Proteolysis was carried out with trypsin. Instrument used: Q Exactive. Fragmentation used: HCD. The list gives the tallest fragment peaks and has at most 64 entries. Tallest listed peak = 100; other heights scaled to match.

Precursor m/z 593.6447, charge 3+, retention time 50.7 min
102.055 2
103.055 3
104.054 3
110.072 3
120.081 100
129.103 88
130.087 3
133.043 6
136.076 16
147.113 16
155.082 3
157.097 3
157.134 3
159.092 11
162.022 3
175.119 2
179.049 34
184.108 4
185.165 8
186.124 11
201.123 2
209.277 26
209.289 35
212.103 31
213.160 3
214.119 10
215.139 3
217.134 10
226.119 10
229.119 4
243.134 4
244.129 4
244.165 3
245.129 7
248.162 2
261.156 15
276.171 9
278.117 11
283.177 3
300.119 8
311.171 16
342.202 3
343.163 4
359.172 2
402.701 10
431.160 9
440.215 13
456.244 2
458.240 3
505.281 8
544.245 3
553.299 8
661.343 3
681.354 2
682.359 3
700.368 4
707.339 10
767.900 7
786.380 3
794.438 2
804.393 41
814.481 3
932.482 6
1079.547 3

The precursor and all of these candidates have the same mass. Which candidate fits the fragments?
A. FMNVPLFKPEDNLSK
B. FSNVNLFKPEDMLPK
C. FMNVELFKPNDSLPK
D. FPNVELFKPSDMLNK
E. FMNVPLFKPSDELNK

FPNVELFKPSDMLNK, candidate D.

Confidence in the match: 0.99
Identified fragments:
y1: 147.11
y2: 261.16
y4: 505.28
y6: 707.34
y7: 804.39
y7^2+: 402.70
y8: 932.48
y9: 1079.55
y11^2+: 661.34
y13^2+: 767.90
b2: 245.13
b3: 359.17
b4: 458.24
b6: 700.37
y1-18: 129.10
y1-17: 130.09
y2-17: 244.13
y7-18: 786.38
b6-18: 682.36
a2: 217.13
PSD internal: 300.12
PNV internal: 311.17
VEL internal: 342.20
NVE internal: 343.16
PSDM internal: 431.16
PNVE internal: 440.22
NVEL internal: 456.24
PSDML internal: 544.25
PNVEL internal: 553.30
imm(E): 102.06
imm(M): 104.05
imm(F): 120.08